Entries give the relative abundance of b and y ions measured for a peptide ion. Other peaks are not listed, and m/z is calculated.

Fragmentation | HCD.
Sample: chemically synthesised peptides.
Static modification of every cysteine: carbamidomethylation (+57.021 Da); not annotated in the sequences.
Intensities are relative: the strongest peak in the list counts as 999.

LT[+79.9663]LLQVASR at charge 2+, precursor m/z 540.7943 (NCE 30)
> 560.315 999 = y5
> 673.399 809 = y6
> 786.483 529 = y7
> 432.257 470 = y4
> 333.188 450 = y3
> 262.151 120 = y2
> 295.105 120 = b2
> 408.189 80 = b3
> 175.119 70 = y1
> 337.203 70 = y6++
> 967.497 60 = y8

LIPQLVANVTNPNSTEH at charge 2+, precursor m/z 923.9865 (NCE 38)
> 684.295 999 = y6
> 156.077 542 = y1
> 473.199 228 = y4
> 899.385 214 = y8
> 285.119 157 = y2
> 798.338 157 = y7
> 386.167 143 = y3
> 1183.534 128 = y11
> 452.287 86 = b4
> 587.242 86 = y5
> 998.454 71 = y9
> 1112.497 71 = y10
> 1282.602 71 = y12
> 227.175 43 = b2
> 1395.686 43 = y13
> 565.371 14 = b5

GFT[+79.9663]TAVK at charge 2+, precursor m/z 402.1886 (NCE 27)
> 147.113 999 = y1
> 418.266 869 = y4
> 205.097 490 = b2
> 246.181 480 = y2
> 317.218 410 = y3
> 373.678 370 = y6++
> 599.280 240 = y5
> 386.111 100 = b3
> 209.637 20 = y4++
> 558.196 20 = b5

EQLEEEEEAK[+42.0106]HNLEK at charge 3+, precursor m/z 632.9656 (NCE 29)
> 763.852 999 = y12++
> 820.394 939 = y13++
> 699.331 749 = y11++
> 634.810 360 = y10++
> 640.341 220 = y5
> 258.108 180 = b2
> 881.484 160 = y7
> 570.288 150 = y9++
> 810.447 130 = y6
> 147.113 120 = y1
> 1010.527 110 = y8
> 503.282 100 = y4
> 1139.569 90 = y9
> 276.155 80 = y2
> 441.246 60 = y7++
> 505.767 50 = y8++
> 1268.612 50 = y10
> 371.193 40 = b3
> 389.239 20 = y3

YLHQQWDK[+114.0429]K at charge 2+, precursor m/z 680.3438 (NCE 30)
> 542.272 999 = b4
> 389.251 370 = y2
> 414.214 290 = b3
> 946.474 200 = y6
> 971.437 160 = b7
> 1083.533 150 = y7
> 690.357 130 = y4
> 818.416 130 = y5
> 598.812 110 = y8++
> 504.278 90 = y3
> 670.331 90 = b5
> 147.113 70 = y1
> 856.410 40 = b6
> 1213.575 40 = b8
> 277.155 20 = b2
> 607.291 20 = b8++
> 473.741 10 = y6++

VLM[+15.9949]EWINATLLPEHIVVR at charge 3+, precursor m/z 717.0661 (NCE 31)
> 849.494 999 = y7
> 962.578 243 = y8
> 425.251 192 = y7++
> 213.160 141 = b2
> 623.399 115 = y5
> 1075.662 115 = y9
> 1176.710 115 = y10
> 1361.790 102 = y12
> 360.195 90 = b3
> 175.119 77 = y1
> 681.399 77 = y12++
> 737.941 77 = y13++
> 481.793 64 = y8++
> 1247.747 64 = y11
> 312.203 51 = y5++
> 489.238 51 = b4
> 675.317 51 = b5
> 752.441 51 = y6
> 830.980 51 = y14++
> 373.256 38 = y3
> 486.340 38 = y4
> 588.859 38 = y10++
> 788.401 38 = b6
> 969.019 26 = y16++
> 1074.529 26 = b9
> 1474.874 26 = y13
> 274.187 13 = y2
> 973.481 13 = b8

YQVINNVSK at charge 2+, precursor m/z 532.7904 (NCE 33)
> 292.129 999 = b2
> 773.452 799 = y7
> 674.383 390 = y6
> 561.299 230 = y5
> 234.145 150 = y2
> 391.198 130 = b3
> 447.256 80 = y4
> 333.213 60 = y3
> 147.113 50 = y1
> 901.510 50 = y8
> 337.695 30 = y6++
> 451.259 10 = y8++

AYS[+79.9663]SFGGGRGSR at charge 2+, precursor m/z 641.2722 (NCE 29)
> 440.723 999 = y9++
> 524.222 270 = y10++
> 175.119 170 = y1
> 397.207 140 = y8++
> 323.673 110 = y7++
> 646.338 100 = y7
> 319.172 90 = y3
> 235.108 50 = b2
> 262.151 50 = y2

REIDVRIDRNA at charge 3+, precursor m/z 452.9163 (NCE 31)
> 422.243 999 = y7++
> 514.262 619 = b4
> 588.310 60 = y5
> 360.199 30 = y3
> 385.219 30 = b6++
> 399.235 30 = b3
> 475.226 30 = y4
> 286.151 20 = b2
> 499.275 20 = b8++
> 600.820 20 = y10++

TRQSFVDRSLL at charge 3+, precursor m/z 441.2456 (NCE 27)
> 603.346 999 = y5
> 702.414 819 = y6
> 620.315 599 = b5
> 595.817 569 = b10++
> 473.247 480 = b4
> 539.275 310 = b9++
> 132.102 270 = y1
> 488.319 100 = y4
> 495.759 80 = b8++
> 386.215 70 = b3
> 310.661 60 = b5++
> 351.711 50 = y6++
> 849.483 50 = y7
> 237.127 40 = b4++
> 258.156 30 = b2
> 719.383 30 = b6
> 245.186 20 = y2
> 834.410 20 = b7

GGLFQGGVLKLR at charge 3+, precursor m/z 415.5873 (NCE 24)
> 509.314 999 = y9++
> 435.780 360 = y8++
> 742.493 230 = y7
> 371.750 180 = y7++
> 228.134 90 = b3
> 565.856 90 = y10++
> 529.382 50 = y4
> 416.298 40 = y3
> 115.050 20 = b2
> 288.203 20 = y2
> 685.472 20 = y6
> 175.119 10 = y1
> 870.552 10 = y8

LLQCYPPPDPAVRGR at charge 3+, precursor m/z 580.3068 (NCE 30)
> 531.296 999 = y10++
> 328.204 559 = y6++
> 655.400 340 = y6
> 482.770 310 = y9++
> 692.843 270 = y12++
> 612.828 250 = y11++
> 756.872 140 = y13++
> 227.175 90 = b2
> 355.234 60 = b3
> 434.243 60 = y8++
> 964.532 50 = y9
> 867.480 40 = y8
> 175.119 30 = y1
> 515.265 30 = b4
> 813.414 30 = y14++
> 678.328 20 = b5

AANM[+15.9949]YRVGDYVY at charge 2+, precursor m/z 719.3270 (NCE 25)
> 1157.504 999 = b10
> 579.256 979 = b10++
> 994.441 480 = b9
> 182.081 330 = y1
> 497.724 330 = b9++
> 1256.573 300 = b11
> 628.790 280 = b11++
> 281.150 270 = y2
> 723.324 170 = b6
> 1034.494 140 = y8
> 822.393 130 = b7
> 871.431 90 = y7
> 404.160 80 = b4
> 257.124 60 = b3
> 1181.530 60 = y9
> 879.414 50 = b8
> 143.081 40 = b2
> 648.290 40 = y10++
> 715.330 40 = y6
> 444.213 30 = y3
> 567.223 30 = b5
> 1295.573 30 = y10

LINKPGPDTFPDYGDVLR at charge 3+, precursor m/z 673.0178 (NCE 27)
> 467.735 999 = y8++
> 934.463 799 = y8
> 895.939 360 = y16++
> 722.383 240 = y6
> 774.870 210 = y14++
> 936.515 210 = b9
> 227.175 200 = b2
> 1083.583 180 = b10
> 837.410 160 = y7
> 559.320 150 = y5
> 541.269 90 = y9++
> 387.271 70 = y3
> 952.481 70 = y17++
> 341.218 50 = b3
> 542.295 40 = b10++
> 838.918 40 = y15++
> 175.119 30 = y1
> 502.298 20 = y4
> 835.467 20 = b8
> 1081.531 20 = y9
> 1548.733 20 = y14
> 288.203 10 = y2
> 361.695 10 = y6++
> 469.313 10 = b4
> 697.833 10 = y12++
> 1182.579 10 = y10